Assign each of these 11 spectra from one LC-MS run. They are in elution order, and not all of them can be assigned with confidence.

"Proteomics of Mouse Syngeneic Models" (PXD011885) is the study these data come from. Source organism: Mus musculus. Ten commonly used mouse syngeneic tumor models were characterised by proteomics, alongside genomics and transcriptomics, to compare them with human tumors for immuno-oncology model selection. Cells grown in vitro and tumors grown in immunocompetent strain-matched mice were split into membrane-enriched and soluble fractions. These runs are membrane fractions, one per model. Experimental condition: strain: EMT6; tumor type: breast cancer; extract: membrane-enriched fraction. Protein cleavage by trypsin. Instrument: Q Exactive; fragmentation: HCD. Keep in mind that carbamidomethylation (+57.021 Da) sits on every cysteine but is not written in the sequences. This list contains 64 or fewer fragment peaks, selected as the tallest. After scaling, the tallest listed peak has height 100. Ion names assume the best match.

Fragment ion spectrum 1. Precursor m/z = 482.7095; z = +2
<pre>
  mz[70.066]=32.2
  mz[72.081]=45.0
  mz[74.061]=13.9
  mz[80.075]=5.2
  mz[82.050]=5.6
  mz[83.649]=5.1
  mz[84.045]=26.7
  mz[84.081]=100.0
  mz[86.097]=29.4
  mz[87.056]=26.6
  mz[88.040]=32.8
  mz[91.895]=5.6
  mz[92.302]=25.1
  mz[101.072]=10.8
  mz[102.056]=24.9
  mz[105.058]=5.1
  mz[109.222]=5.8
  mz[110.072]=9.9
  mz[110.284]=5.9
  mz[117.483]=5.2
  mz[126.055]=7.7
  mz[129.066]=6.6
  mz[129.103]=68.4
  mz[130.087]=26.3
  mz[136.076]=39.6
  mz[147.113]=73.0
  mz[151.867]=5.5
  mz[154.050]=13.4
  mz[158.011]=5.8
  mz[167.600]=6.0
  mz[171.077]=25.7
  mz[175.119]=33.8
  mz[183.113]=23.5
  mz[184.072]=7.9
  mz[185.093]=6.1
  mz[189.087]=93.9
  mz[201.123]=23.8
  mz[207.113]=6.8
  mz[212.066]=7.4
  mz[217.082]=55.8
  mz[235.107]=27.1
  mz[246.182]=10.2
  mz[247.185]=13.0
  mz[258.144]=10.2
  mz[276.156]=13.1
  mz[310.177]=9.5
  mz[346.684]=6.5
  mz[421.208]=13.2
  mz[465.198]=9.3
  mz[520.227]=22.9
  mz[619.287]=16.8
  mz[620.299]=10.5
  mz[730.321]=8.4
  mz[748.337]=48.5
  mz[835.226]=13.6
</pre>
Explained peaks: 84.08 is immonium K-NH3 | 189.09 is a2 | 147.11 is y1 | 129.10 is y1-H2O | 217.08 is b2 | 748.34 is y6 | 72.08 is immonium V | 88.04 is immonium D | 84.05 is immonium E-H2O | 130.09 is y1-NH3 | 102.06 is immonium E | 520.23 is y4 | 276.16 is y2 | 258.14 is y2-H2O | 730.32 is y6-H2O
Candidates: {"SEEVDEEK": "99%"}
Mods: none
Formula: C38H61N9O20
Calculated mass: 963.4033 Da
Precursor error: +1.2 ppm
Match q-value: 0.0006
Taxon: Mus musculus
Residues whose order the peaks leave open: S1-E2, E3-V4, D5-E6

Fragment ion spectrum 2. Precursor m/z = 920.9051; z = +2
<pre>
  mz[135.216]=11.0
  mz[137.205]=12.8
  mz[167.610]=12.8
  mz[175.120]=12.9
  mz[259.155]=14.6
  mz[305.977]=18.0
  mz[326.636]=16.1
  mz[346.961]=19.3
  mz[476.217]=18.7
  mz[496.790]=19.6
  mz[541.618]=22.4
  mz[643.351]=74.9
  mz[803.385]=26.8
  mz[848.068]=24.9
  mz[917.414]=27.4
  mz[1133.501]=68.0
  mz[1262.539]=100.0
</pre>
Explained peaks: 1262.54 is y11 | 643.35 is y6 | 1133.50 is y10 | 917.41 is y8 | 803.39 is y7 | 175.12 is y1
Candidates: {"ASFCLEDTNCPSGVQR": "90%"}
Mods: only the fixed ones
Formula: C74H117N23O28S2
Calculated mass: 1839.7880 Da
Precursor error: +4.2 ppm
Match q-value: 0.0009
Taxon: Mus musculus
Residues whose order the peaks leave open: A1-L5, D7-T8, P11-Q15

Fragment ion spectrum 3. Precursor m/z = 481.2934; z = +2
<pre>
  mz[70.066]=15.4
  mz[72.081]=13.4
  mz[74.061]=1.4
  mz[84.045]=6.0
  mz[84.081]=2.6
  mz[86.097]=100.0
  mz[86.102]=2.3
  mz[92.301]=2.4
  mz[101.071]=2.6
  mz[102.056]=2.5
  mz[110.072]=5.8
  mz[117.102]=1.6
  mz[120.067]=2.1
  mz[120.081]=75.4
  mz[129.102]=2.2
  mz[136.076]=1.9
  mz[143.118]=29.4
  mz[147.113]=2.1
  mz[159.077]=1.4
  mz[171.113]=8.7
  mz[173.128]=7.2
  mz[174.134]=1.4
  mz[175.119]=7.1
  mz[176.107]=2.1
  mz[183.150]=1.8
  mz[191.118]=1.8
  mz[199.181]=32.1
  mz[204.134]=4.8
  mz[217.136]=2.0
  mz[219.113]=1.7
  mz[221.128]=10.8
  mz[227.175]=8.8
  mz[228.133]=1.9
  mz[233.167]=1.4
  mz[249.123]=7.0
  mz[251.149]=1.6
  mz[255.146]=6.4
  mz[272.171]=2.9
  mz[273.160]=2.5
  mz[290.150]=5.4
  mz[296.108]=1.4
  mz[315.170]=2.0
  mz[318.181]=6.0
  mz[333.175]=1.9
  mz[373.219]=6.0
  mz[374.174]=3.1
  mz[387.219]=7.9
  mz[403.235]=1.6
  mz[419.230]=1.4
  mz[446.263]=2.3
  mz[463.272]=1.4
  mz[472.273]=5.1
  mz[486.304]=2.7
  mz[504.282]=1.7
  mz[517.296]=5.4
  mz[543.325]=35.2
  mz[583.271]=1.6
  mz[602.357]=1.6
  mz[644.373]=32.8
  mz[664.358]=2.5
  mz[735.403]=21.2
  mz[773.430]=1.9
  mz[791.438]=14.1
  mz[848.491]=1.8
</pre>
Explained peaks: 86.10 is immonium L/I | 120.08 is immonium F | 199.18 is a2 | 735.40 is y7 | 227.18 is b2 | 84.05 is immonium E-H2O | 290.15 is int. AFA | 517.30 is y5 | 204.13 is y2 | 84.08 is immonium K-NH3 | 664.36 is y6 | 102.06 is immonium E | 446.26 is y4 | 129.10 is y1-H2O | 147.11 is y1 | 315.17 is y3-H2O | 333.18 is y3 | 848.49 is y8 | 191.12 is int. AF-CO | 219.11 is int. AF | 403.24 is int. IAFA
Candidates: {"IIAFALEGK": "90%"}
Mods: none
Formula: C46H76N10O12
Calculated mass: 960.5644 Da
Precursor error: +8.1 ppm
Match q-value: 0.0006
Residues whose order the peaks leave open: none
Another precursor seems to contribute: GLFTGLTPR, 2+, precursor 481.28. Ions: 171.11 is b2 | 175.12 is y1 | 272.17 is y2 | 318.18 is b3 | 373.22 is y3 | 419.23 is b4 | 486.30 is y4 | 543.33 is y5 | 644.37 is y6 | 791.44 is y7

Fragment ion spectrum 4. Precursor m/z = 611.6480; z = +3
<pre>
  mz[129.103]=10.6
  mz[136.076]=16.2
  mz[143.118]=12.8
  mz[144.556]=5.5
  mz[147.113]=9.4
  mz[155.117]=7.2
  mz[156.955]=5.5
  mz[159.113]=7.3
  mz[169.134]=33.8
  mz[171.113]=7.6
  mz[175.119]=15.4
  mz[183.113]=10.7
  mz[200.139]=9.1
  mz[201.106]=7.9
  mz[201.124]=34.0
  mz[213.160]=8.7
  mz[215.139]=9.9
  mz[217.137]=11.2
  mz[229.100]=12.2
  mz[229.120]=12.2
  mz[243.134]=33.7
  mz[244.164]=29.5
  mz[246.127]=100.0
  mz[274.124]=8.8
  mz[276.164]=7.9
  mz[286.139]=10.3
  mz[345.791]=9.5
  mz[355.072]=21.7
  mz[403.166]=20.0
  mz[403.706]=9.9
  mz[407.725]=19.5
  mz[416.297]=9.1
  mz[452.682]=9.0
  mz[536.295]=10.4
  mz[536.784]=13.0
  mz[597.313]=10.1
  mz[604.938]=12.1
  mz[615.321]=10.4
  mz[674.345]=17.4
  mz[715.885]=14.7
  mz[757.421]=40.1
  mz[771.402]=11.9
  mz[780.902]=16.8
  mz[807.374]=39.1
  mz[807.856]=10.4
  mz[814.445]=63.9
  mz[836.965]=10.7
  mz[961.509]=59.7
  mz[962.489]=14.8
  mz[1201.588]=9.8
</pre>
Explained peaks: 246.13 is a2 | 814.45 is y7 | 961.51 is y8 | 757.42 is y6 | 201.12 is int. VE-CO | 243.13 is int. LE | 403.17 is b3 | 407.73 is y7 2+ | 715.89 is y12 2+ | 536.78 is y9-NH3 2+ | 229.12 is int. VE | 771.40 is y13-H2O 2+ | 129.10 is y1-H2O | 615.32 is b5 | 597.31 is b5-H2O | 215.14 is int. LE-CO | 1201.59 is y10-NH3 | 147.11 is y1 | 416.30 is y3 | 200.14 is y3-NH3 2+ | 274.12 is b2 | 213.16 is int. LV
Candidates: {"CLELVEQFGPDELRK": "99%"}
Mods: only the fixed ones
Formula: C80H129N21O26S
Calculated mass: 1831.9138 Da
Precursor error: +4.5 ppm
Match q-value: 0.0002
Taxon: Mus musculus
Residues whose order the peaks leave open: C1-L2, L4-V5, E6-Q7, P10-E12, L13-R14

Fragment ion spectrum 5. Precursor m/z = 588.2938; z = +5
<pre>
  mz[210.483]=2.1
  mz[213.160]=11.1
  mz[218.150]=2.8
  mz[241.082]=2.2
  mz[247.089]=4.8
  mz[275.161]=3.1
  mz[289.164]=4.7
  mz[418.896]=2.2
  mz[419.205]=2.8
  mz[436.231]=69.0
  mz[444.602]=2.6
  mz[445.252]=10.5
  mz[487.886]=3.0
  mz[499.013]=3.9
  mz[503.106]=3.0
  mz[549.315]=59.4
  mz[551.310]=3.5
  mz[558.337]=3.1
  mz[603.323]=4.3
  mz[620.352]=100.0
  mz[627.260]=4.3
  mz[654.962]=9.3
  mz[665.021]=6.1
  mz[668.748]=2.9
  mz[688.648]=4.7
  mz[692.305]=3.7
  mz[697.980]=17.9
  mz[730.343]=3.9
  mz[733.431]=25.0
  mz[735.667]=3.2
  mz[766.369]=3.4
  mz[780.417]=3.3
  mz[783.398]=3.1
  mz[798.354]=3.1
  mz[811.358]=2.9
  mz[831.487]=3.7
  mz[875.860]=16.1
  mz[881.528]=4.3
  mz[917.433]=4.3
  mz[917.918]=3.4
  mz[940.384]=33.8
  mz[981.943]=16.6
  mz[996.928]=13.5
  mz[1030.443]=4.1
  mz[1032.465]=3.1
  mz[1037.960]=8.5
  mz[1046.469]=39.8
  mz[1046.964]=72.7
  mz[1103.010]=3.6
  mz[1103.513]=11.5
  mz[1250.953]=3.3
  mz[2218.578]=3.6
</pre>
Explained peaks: 620.35 is y5 | 1046.96 is b18 2+ isotope | 436.23 is y3 | 549.32 is y4 | 1046.47 is b18 2+ | 733.43 is y6 | 697.98 is b18 3+ | 981.94 is b17 2+ | 213.16 is b2 | 654.96 is b17 3+ | 1037.96 is b18-NH3 2+ | 289.16 is y2 | 917.43 is b16 2+ | 603.32 is y5-NH3 | 1103.01 is b19 2+ | 735.67 is b19 3+ | 275.16 is y4 2+ | 419.21 is y3-NH3
Candidates: {"VIAQYHAVMNDHHTSEEELLAIFNR": "90%"}
Mods: none
Formula: C129H197N37O40S
Calculated mass: 2936.4239 Da
Precursor error: +3.0 ppm
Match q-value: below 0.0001
Taxon: Mus musculus
Residues whose order the peaks leave open: V1-I2, A3-E16, N24-R25

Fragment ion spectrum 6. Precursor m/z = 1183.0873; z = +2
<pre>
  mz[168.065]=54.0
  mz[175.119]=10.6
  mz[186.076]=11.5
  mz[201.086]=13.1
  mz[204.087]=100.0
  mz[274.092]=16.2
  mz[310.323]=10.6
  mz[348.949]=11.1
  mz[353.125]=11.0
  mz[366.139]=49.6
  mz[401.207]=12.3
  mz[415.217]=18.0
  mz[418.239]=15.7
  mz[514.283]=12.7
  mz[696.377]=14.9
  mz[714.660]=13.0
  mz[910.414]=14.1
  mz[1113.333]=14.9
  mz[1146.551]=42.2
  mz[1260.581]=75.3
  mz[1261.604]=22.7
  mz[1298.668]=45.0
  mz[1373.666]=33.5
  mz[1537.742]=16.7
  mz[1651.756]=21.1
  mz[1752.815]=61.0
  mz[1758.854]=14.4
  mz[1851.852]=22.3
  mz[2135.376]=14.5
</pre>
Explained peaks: 1260.58 is y13 | 1752.82 is y17 | 1146.55 is y12 | 1373.67 is y14 | 1851.85 is y18 | 1651.76 is y16 | 415.22 is b4 | 418.24 is y4 | 696.38 is b7-H2O | 201.09 is int. EA | 514.28 is b5 | 401.21 is y4-NH3 | 175.12 is y1
Candidates: {"LTEAVVTDYLNSGNANDAVSGVR": "90%"}
Mods: none
Formula: C99H161N29O38
Calculated mass: 2364.1557 Da
Precursor error: +1.8 ppm
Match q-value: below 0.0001
Taxon: Mus musculus
Residues whose order the peaks leave open: L1-A4, D8-Y9, S12-V19, S20-V22

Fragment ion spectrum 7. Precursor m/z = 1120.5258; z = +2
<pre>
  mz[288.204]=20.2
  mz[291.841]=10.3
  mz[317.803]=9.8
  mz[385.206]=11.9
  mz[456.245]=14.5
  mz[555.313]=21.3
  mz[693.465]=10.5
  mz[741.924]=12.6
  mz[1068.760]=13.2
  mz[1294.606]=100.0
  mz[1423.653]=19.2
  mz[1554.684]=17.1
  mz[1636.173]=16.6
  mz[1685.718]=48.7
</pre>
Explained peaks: 1294.61 is y10 | 1685.72 is y13 | 555.31 is b6 | 288.20 is y2 | 1423.65 is y11 | 1554.68 is y12 | 456.25 is b5 | 385.21 is b4
Candidates: {"TPVSAVMMEPEFQQDFDIR": "90%"}
Mods: none
Formula: C98H150N24O32S2
Calculated mass: 2239.0289 Da
Precursor error: +3.6 ppm
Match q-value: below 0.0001
Taxon: Mus musculus
Residues whose order the peaks leave open: T1-S4, P10-D17, I18-R19

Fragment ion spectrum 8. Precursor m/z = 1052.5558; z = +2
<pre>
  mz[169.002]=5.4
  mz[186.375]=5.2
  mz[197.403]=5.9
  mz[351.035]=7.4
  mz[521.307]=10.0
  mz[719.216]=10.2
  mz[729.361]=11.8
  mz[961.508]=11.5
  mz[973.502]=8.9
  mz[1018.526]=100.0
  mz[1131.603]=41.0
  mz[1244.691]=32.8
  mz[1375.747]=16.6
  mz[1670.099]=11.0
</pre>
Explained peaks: 1018.53 is y9 | 1131.60 is y10 | 1244.69 is y11 | 1375.75 is y12 | 961.51 is y8 | 521.31 is y4 | 973.50 is b10
Candidates: {"AASEGLSLMLIGPEDVINFK": "90%"}
Mods: none
Formula: C94H154N22O30S
Calculated mass: 2103.0922 Da
Precursor error: +2.3 ppm
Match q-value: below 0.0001
Taxon: Mus musculus
Residues whose order the peaks leave open: A1-L8, P13-V16, I17-K20

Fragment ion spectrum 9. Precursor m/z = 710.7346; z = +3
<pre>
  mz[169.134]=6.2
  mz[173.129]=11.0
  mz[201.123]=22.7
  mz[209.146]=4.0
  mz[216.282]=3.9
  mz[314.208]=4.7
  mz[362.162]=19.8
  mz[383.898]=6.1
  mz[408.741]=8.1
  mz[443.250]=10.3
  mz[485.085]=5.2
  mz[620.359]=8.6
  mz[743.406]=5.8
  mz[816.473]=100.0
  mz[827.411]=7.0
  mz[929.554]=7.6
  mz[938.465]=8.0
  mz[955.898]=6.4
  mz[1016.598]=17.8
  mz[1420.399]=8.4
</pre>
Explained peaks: 816.47 is y7 | 201.12 is b2 | 1016.60 is y9 | 173.13 is a2 | 443.25 is b4 | 620.36 is y5 | 408.74 is y7 2+ | 929.55 is y8 | 743.41 is y14-H2O 2+ | 314.21 is b3
Candidates: {"SIIEIASTGIESLPVNFALR": "90%"}
Mods: none
Formula: C96H160N24O30
Calculated mass: 2129.1732 Da
Precursor error: +4.1 ppm
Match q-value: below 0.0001
Taxon: Mus musculus
Residues whose order the peaks leave open: S1-I2, I5-E11, P14-V15, N16-R20

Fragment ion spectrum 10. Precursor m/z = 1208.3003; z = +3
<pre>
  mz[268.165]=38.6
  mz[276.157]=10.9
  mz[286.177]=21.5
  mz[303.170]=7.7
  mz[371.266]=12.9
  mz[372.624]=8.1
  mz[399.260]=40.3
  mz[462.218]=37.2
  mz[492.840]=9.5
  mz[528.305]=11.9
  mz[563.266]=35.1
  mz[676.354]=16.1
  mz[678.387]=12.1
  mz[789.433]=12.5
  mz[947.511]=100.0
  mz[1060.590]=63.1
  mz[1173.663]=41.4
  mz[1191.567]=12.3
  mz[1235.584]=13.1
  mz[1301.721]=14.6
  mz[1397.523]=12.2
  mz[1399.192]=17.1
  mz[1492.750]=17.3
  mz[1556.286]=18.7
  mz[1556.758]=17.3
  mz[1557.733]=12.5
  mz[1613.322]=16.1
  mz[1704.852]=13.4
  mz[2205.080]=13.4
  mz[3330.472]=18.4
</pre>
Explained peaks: 947.51 is y9 | 1060.59 is y10 | 1173.66 is y11 | 399.26 is b4 | 268.17 is b3-H2O | 462.22 is y4 | 563.27 is y5 | 286.18 is b3 | 1556.29 is y27 2+ | 676.35 is y6 | 1301.72 is y12 | 1704.85 is y15 | 371.27 is a4 | 789.43 is y7 | 276.16 is y2
Candidates: {"LTALIESVLITHQPTWDDCQQLLGTLLTGEEK": "90%"}
Mods: only the fixed ones
Formula: C160H260N40O53S
Calculated mass: 3621.8600 Da
Precursor error: +5.3 ppm
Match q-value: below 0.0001
Residues whose order the peaks leave open: L1-A3, E6-D17, D18-Q20, G24-T25, G29-E30, E31-K32

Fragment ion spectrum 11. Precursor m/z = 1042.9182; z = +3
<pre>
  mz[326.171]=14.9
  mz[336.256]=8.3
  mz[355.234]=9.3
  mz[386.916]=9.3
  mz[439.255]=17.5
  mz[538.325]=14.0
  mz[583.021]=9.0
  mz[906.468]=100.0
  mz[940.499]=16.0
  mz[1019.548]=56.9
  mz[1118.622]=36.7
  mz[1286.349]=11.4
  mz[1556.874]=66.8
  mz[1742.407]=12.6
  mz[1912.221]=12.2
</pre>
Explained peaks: 906.47 is y8 | 1556.87 is y14 | 1019.55 is y9 | 1118.62 is y10 | 439.26 is int. IPDI | 326.17 is int. IPD | 538.33 is int. PDILV | 355.23 is b4
Candidates: {"AGLLSVVVDTLSSNTIPDILVIPVGISYDR": "60%", "something unlisted": "40%"}